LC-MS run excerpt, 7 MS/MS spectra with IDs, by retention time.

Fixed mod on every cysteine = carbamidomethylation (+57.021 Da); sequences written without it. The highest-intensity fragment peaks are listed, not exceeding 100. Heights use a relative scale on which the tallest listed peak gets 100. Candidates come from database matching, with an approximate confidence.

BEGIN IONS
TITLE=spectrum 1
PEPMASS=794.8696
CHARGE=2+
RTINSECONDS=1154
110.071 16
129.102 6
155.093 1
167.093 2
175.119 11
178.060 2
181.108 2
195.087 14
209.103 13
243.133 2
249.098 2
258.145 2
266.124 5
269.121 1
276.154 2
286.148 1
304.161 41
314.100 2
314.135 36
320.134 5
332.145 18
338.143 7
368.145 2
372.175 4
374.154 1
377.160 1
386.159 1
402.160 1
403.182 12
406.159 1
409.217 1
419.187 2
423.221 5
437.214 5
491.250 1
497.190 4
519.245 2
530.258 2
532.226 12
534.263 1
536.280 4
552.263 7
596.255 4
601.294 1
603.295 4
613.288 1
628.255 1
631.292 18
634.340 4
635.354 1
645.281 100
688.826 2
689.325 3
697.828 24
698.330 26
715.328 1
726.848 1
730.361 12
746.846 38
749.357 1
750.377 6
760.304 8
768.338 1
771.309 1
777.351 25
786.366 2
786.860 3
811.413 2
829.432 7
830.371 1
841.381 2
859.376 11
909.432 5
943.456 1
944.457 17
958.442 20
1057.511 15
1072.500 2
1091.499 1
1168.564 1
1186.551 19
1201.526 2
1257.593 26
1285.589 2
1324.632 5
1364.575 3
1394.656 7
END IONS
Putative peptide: GHHAEVVVDPEDER
Confidence in the match: confident, 99%
Modifications: none
Formula: C66H101N21O25
Calculated mass: 1587.7277 Da
Bonds covered: 11 of 13
Protein: Bystin (BYSL, Q13895)
Measured neutral mass: 1587.725 Da
Annotated peaks: 110.071 Imm-H | 167.093 a2 | 175.119 y1 | 181.108 internal HA-CO | 195.087 b2 | 209.103 internal HA | 286.148 y2-H2O | 304.161 y2 | 314.135 b3-H2O | 320.134 internal HAE-H2O | 332.145 b3 | 338.143 internal HAE | 402.160 y3-NH3 | 403.182 b4 | 419.187 y3 | 437.214 internal HAEV | 532.226 b5 | 603.295 a6 | 613.288 b6-H2O | 628.255 y5-NH3 | 631.292 b6 | 645.281 y5 | 688.826 y12-H2O(2+) | 689.325 y12-H2O(2+) M+1 | 697.828 y12(2+) | 698.330 y12(2+) M+1 | 730.361 b7 | 760.304 y6 | 811.413 b8-H2O | 829.432 b8 | 859.376 y7 | 944.457 b9 | 958.442 y8 | 1057.511 y9 | 1186.551 y10 | 1257.593 y11 | 1394.656 y12

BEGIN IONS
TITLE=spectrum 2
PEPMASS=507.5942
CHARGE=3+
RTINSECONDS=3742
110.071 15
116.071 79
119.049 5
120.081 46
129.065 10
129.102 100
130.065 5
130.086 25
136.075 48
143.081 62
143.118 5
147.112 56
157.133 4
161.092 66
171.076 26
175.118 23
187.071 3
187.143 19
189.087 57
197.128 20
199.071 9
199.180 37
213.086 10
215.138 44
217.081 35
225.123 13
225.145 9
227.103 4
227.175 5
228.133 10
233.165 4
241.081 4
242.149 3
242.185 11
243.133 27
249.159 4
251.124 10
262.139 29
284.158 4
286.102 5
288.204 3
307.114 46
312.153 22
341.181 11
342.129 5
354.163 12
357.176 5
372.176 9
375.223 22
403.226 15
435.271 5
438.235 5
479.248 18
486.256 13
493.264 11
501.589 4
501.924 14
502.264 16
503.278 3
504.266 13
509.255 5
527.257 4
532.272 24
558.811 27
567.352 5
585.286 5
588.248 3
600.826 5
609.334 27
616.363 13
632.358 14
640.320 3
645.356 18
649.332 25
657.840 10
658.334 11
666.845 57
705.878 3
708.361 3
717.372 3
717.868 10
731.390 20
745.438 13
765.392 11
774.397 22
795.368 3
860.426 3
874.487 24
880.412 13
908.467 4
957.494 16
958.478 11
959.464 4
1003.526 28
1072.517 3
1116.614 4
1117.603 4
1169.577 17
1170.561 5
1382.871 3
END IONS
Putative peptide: STDTLEELKEIDK
Confidence in the match: confident, 99%
Modifications: none
Formula: C64H109N15O27
Calculated mass: 1519.7617 Da
Bonds covered: 12 of 12
Protein: Ubiquinol-cytochrome c reductase complex assembly factor 2 (UQCC2, Q9BRT2)
Measured neutral mass: 1519.761 Da
Annotated peaks: 129.102 y1-H2O | 130.086 y1-NH3 | 147.112 y1 | 161.092 a2 | 171.076 b2-H2O | 189.087 b2 | 262.139 y2 | 286.102 b3-H2O | 354.163 internal LEE-H2O | 372.176 internal LEE | 375.223 y3 | 486.256 y4-H2O | 493.264 y8-H2O(2+) | 501.589 precursor-H2O(3+) | 501.924 precursor-NH3(3+) | 502.264 y8(2+) | 504.266 y4 | 509.255 b9(2+) | 558.811 y9(2+) | 600.826 y10-NH3(2+) | 609.334 y10(2+) | 632.358 y5 | 657.840 y11-H2O(2+) | 658.334 y11-NH3(2+) | 666.845 y11(2+) | 708.361 y12-H2O(2+) | 717.372 y12(2+) | 745.438 y6 | 874.487 y7 | 1003.526 y8 | 1116.614 y9

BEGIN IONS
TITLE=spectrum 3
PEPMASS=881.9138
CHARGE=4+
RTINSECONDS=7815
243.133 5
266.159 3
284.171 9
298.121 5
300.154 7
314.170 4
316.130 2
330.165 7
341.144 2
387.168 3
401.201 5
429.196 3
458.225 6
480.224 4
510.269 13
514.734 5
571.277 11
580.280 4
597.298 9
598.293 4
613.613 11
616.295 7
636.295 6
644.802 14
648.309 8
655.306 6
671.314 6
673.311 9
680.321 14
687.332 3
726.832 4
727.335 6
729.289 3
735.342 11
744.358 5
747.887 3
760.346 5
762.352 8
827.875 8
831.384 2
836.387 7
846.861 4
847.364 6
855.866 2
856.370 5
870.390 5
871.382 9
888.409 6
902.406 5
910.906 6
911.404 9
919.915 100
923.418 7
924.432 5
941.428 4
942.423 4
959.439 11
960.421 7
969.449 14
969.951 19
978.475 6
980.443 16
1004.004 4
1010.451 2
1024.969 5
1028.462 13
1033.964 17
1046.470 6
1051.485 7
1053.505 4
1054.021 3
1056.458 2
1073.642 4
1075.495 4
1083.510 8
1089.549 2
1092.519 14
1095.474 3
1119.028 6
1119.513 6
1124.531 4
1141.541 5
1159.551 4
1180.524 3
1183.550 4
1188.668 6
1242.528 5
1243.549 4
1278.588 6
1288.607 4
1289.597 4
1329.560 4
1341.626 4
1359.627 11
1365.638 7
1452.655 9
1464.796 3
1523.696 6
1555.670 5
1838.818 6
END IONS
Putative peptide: TLDQSQSQASLEAVEVPSMASSWGGPHFSPEHK
Confidence in the match: confident, 99%
Modifications: none
Formula: C152H230N42O53S
Calculated mass: 3523.6314 Da
Bonds covered: 25 of 32
Protein: Serine/arginine repetitive matrix protein 2 (SRRM2, Q9UQ35)
Measured neutral mass: 3523.626 Da
Annotated peaks: 243.133 internal LE | 266.159 y2-H2O | 284.171 y2 | 298.121 internal PSM-H2O | 300.154 internal EAV | 314.170 internal LEA | 316.130 internal PSM | 330.165 b3 | 387.168 internal PSMA | 401.201 internal ASLE | 429.196 internal EAVE | 458.225 b4 | 510.269 y4 | 580.280 y5-NH3 | 597.298 y5 | 613.613 y17(3+) | 655.306 b6-H2O | 673.311 b6 | 726.832 y13(2+) | 727.335 y6-NH3 | 744.358 y6 | 760.346 b7 | 762.352 y14(2+) | 827.875 y15(2+) | 870.390 b8-H2O | 871.382 y16(2+) | 888.409 b8 | 910.906 y17-H2O(2+) | 911.404 y17-NH3(2+) | 919.915 y17(2+) | 941.428 b9-H2O | 942.423 b9-NH3 | 959.439 b9 | 969.449 y18(2+) | 969.951 y18(2+) M+1 | 978.475 y8 | 1024.969 y19-H2O(2+) | 1028.462 b10-H2O | 1033.964 y19(2+) | 1046.470 b10 | 1075.495 y10-NH3 | 1083.510 y20(2+) | 1092.519 y10 | 1119.028 y21(2+) | 1141.541 b11-H2O | 1159.551 b11 | 1183.550 y22(2+) | 1278.588 y11 | 1288.607 b12 | 1341.626 b13-H2O | 1359.627 b13 | 1365.638 y12 | 1452.655 y13 | 1523.696 y14 | 1838.818 y17

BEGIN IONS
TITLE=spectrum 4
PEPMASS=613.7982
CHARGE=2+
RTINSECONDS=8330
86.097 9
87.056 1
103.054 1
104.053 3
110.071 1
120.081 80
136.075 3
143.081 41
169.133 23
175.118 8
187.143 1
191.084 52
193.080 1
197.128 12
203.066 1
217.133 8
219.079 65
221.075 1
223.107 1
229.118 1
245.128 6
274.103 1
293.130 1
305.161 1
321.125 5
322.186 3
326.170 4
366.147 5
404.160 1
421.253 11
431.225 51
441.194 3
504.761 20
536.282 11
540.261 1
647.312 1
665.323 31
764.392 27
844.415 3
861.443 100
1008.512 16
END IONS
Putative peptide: SMFPVEDVFR
Confidence in the match: confident, 99%
Modifications: none
Formula: C56H83N13O16S
Calculated mass: 1225.5801 Da
Bonds covered: 8 of 9
Protein: Zinc finger protein 638 (ZNF638, Q14966)
Measured neutral mass: 1225.582 Da
Annotated peaks: 104.053 Imm-M | 120.081 Imm-F | 169.133 internal PV-CO | 175.118 y1 | 191.084 a2 | 197.128 internal PV | 217.133 internal FP-CO | 219.079 b2 | 229.118 internal VE | 245.128 internal FP | 305.161 y2-NH3 | 322.186 y2 | 326.170 internal PVE | 366.147 b3 | 421.253 y3 | 431.225 y7(2+) | 441.194 internal PVED | 504.761 y8(2+) | 536.282 y4 | 540.261 internal PVEDV | 647.312 y5-H2O | 665.323 y5 | 764.392 y6 | 844.415 y7-NH3 | 861.443 y7 | 1008.512 y8

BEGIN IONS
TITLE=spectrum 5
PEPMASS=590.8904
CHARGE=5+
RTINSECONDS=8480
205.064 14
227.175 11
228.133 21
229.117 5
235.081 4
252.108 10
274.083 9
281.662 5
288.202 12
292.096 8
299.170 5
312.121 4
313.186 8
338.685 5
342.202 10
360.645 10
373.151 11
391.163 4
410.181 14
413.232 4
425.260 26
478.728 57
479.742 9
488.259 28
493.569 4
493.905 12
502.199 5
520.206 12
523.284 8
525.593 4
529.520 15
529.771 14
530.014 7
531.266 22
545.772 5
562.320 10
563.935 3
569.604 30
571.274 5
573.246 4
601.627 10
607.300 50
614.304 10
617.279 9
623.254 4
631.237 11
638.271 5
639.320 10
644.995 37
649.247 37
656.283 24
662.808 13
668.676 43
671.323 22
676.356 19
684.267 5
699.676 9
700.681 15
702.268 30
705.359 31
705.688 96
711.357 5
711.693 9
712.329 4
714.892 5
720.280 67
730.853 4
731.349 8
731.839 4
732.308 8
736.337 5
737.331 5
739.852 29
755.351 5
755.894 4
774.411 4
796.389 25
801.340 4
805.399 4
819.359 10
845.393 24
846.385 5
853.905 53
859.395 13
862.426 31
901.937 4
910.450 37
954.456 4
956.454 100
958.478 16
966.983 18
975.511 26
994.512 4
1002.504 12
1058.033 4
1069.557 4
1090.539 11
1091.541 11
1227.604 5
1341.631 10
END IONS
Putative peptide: M(ox)GSVEEAVQALIDLHNHDLGENHHLR
Confidence in the match: confident, 99%
Modifications: oxidation on M1
Formula: C124H196N40O42S
Calculated mass: 2949.4152 Da
Bonds covered: 23 of 25
Protein: Polypyrimidine tract-binding protein 1 (PTBP1, P26599)
Measured neutral mass: 2949.416 Da
Annotated peaks: 205.064 b2 | 227.175 internal LI | 228.133 internal VQ | 229.117 internal VE | 252.108 internal HN | 274.083 b3-H2O | 281.662 y4(2+) | 288.202 y2 | 292.096 b3 | 299.170 internal AVQ | 313.186 internal QAL | 338.685 y5(2+) | 342.202 internal LID | 373.151 b4-H2O | 391.163 b4 | 425.260 y3 | 479.742 y8-NH3(2+) | 488.259 y8(2+) | 493.569 y12(3+) | 502.199 b5-H2O | 520.206 b5 | 531.266 y13(3+) | 545.772 y9(2+) | 562.320 y4 | 569.604 y14(3+) | 607.300 y15(3+) | 614.304 y10(2+) | 631.237 b6-H2O | 644.995 y16(3+) | 649.247 b6 | 656.283 b7-CH4SO | 662.808 y11-NH3(2+) | 668.676 y17(3+) | 671.323 y11(2+) | 676.356 y5 | 702.268 b7-H2O | 711.357 y18(3+) | 711.693 y18(3+) M+1 | 720.280 b7 | 730.853 y12-H2O(2+) | 731.349 y12-NH3(2+) | 739.852 y12(2+) | 755.351 b8-CH4SO | 796.389 y13(2+) | 801.340 b8-H2O | 805.399 y6 | 819.359 b8 | 845.393 y7-NH3 | 853.905 y14(2+) | 862.426 y7 | 901.937 y15-NH3(2+) | 910.450 y15(2+) | 954.456 b10-CH4SO | 958.478 y8-NH3 | 966.983 y16(2+) | 975.511 y8 | 1002.504 y17(2+) | 1058.033 y18-NH3(2+) | 1090.539 y9 | 1091.541 y9 M+1 | 1227.604 y10 | 1341.631 y11

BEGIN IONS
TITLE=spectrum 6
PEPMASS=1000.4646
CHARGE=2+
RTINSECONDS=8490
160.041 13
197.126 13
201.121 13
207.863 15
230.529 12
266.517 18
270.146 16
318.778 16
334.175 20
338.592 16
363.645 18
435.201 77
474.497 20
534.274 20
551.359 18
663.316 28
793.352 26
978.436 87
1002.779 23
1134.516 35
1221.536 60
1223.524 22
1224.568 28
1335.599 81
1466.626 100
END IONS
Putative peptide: LSSFVMNSGVWEEVGCAK
Confidence in the match: confident, 99%
Modifications: only the fixed ones
Formula: C87H134N22O28S2
Calculated mass: 1998.9179 Da
Bonds covered: 9 of 17
Protein: Proteasome assembly chaperone 1 (PSMG1, O95456)
Measured neutral mass: 1998.915 Da
Annotated peaks: 201.121 b2 | 270.146 b3-H2O | 334.175 internal SFV | 435.201 y4 | 534.274 y5 | 663.316 y6 | 978.436 y8 | 1134.516 y10 | 1221.536 y11 | 1335.599 y12 | 1466.626 y13

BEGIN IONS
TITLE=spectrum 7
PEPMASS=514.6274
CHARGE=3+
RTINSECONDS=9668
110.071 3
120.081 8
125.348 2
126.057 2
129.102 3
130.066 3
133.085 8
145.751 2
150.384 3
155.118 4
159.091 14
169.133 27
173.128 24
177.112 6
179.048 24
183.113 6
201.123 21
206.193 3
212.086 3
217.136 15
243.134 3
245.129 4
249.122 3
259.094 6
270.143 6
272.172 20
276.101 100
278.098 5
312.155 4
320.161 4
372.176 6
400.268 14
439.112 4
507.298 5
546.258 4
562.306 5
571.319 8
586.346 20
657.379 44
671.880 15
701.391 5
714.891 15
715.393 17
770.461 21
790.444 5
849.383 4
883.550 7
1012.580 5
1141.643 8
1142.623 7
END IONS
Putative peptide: LSSLEELLAWKPR
Confidence in the match: confident, 99%
Modifications: none
Formula: C71H116N18O20
Calculated mass: 1540.8613 Da
Bonds covered: 10 of 12
Protein: Cytosolic endo-beta-N-acetylglucosaminidase (ENGASE, Q8NFI3)
Measured neutral mass: 1540.860 Da
Annotated peaks: 159.091 Imm-W | 173.128 a2 | 183.113 b2-H2O | 201.123 b2 | 243.134 internal LE | 259.094 internal EE | 270.143 b3-H2O | 272.172 y2 | 372.176 internal LEE | 400.268 y3 | 562.306 y9-H2O(2+) | 571.319 y9(2+) | 586.346 y4 | 657.379 y5 | 714.891 y12(2+) | 715.393 y12(2+) M+1 | 770.461 y6 | 883.550 y7 | 1012.580 y8 | 1141.643 y9 | 1142.623 b10

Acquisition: Taxonomy: Homo sapiens. For these spectra the fragmentation method was HCD.